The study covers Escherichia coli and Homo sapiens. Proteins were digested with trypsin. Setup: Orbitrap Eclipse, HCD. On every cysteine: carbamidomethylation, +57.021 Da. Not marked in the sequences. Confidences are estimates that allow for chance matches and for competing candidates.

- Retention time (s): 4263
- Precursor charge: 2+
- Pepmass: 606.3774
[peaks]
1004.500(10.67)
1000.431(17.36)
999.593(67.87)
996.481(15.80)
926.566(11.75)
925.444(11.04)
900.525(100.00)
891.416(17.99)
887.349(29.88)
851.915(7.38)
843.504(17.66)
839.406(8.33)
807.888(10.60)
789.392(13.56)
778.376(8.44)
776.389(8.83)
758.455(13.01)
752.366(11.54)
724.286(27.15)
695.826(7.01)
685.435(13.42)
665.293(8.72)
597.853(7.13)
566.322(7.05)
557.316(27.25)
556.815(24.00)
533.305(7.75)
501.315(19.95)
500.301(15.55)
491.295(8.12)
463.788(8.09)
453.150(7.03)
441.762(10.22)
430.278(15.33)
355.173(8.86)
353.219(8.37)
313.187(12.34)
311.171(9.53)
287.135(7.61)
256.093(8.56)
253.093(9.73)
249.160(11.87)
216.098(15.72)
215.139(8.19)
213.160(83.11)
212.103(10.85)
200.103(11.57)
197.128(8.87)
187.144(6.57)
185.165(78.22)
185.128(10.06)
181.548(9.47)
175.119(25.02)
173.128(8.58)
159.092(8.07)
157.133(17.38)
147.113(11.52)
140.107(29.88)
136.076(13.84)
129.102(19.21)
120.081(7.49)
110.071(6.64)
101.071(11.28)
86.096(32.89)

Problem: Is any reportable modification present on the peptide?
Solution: Yes. The peptide carries the following: propionylation on K7.

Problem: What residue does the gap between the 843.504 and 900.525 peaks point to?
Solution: The peaks are 57.021 apart, matching glycine (G) with residue mass 57.021.

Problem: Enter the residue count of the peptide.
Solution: It contains 12 residues.

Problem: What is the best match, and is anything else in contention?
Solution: VLVGGTK[Propionyl]AGVVR, 90%

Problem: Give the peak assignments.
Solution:
imm. L/I	86.096
y1	175.119
a2	185.165
b2	213.160
GGT internal	216.098
K[Propionyl]AG internal	313.187
y4	430.278
y9-H2O++	441.762
y10-H2O++	491.295
y10++	500.301
y5	501.315
y6	685.435
y8	843.504
y9	900.525
y10	999.593